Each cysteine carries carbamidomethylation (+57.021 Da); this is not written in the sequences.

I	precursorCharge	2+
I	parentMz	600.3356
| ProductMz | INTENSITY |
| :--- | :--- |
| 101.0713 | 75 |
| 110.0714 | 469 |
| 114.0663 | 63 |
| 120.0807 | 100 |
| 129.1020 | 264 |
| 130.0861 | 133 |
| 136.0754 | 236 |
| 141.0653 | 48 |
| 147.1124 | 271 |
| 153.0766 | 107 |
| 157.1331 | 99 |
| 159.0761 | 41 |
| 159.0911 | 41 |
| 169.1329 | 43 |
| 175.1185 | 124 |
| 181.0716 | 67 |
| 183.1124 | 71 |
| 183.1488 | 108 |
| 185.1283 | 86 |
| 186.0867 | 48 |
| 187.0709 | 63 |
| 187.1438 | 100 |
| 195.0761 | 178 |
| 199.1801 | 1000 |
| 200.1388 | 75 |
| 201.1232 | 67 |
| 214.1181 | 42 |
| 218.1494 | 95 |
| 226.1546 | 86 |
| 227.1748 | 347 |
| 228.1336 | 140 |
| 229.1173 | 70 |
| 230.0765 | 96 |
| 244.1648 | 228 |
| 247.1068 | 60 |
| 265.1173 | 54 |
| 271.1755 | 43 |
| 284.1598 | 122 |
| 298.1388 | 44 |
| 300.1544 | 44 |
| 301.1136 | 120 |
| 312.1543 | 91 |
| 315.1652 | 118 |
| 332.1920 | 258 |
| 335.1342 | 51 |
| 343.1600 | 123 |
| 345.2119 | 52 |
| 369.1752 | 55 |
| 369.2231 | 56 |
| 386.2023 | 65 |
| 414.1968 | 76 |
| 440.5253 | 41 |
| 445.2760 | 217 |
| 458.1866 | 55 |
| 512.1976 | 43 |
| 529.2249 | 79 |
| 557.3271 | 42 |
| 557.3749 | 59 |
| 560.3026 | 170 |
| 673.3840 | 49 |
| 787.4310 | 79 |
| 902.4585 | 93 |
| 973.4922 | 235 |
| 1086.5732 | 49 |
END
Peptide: ILADNLDLNAK
Confidence in the match: high
Molecular formula: C52H90N14O18
Calculated mass: 1198.6558 Da
Precursor error: +0.7 ppm
Cleavages seen: 10 of 10
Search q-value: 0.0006
Protein's organism: Rattus norvegicus
Precursor neutral mass: 1198.657 Da
Fragment ions:
ion	m/z
y1-H2O	129.1020
y1-NH3	130.0861
y1	147.1124
LA-CO internal	157.1331
AD-CO internal	159.0761
LA internal	185.1283
NA internal	186.0867
AD internal	187.0709
a2	199.1801
y2-H2O	200.1388
y2-NH3	201.1232
y2	218.1494
b2	227.1748
NL internal	228.1336
LD internal	229.1173
DN internal	230.0765
LAD internal	300.1544
ADN internal	301.1136
y3-NH3	315.1652
y3	332.1920
DNL internal	343.1600
LADN internal	414.1968
y4	445.2760
DNLD internal	458.1866
y5	560.3026
y6	673.3840
y7	787.4310
y8	902.4585
y9	973.4922
y10	1086.5732

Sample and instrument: The biological material was derived from Rattus norvegicus. The sample: method: nanoLC-MS/MS, data-dependent acquisition, label-free. Protein cleavage by trypsin.